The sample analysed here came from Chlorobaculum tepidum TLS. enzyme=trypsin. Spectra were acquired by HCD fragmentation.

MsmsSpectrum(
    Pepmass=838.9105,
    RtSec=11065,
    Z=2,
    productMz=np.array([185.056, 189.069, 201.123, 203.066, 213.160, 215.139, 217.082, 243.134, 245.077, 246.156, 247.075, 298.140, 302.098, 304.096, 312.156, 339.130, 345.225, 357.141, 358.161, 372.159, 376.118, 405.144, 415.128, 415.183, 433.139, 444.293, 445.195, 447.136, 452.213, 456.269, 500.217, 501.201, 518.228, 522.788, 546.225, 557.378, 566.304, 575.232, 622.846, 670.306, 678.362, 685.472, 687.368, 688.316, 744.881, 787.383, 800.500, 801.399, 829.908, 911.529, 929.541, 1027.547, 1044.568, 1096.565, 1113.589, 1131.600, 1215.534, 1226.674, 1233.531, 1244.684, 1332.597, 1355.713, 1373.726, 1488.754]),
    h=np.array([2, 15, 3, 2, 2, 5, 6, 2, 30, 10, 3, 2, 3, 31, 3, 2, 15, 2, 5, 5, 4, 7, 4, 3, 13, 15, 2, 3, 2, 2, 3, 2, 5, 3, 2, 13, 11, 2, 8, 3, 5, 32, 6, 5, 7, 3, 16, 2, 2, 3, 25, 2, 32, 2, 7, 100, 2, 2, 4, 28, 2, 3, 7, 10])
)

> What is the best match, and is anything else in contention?
GMDELSDEDKLVVAR
P(correct): 0.99

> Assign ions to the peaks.
185.06: int. SD-H2O
189.07: b2
201.12: int. LS
203.07: int. SD
213.16: int. LV
215.14: int. EL-CO
217.08: int. DE-CO
243.13: int. EL
245.08: int. DE
246.16: y2
247.08: int. MD
304.10: b3
345.23: y3
358.16: int. DEL
376.12: int. MDE
405.14: a4
415.13: b4-H2O
433.14: b4
444.29: y4
445.20: int. DELS
447.14: int. SDED
456.27: y8-H2O 2+
518.23: a5
522.79: y9 2+
546.23: b5
557.38: y5
566.30: y10 2+
622.85: y11 2+
678.36: y12-H2O 2+
685.47: y6
687.37: y12 2+
744.88: y13 2+
800.50: y7
801.40: y14-H2O 2+
829.91: parent-H2O 2+
911.53: y8-H2O
929.54: y8
1027.55: y9-NH3
1044.57: y9
1113.59: y10-H2O
1131.60: y10
1226.67: y11-H2O
1233.53: b11
1244.68: y11
1332.60: b12
1355.71: y12-H2O
1373.73: y12
1488.75: y13

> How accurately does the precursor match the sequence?
The calculated m/z comes out at 838.9116, for an error of -1.3 ppm.

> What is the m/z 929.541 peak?
The ion y8 accounts for m/z 929.541: the last 8 residues (EDKLVVAR), charge 1+.

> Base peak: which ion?
The peak at m/z 1131.600 is y10: the last 10 residues (SDEDKLVVAR), charge 1+.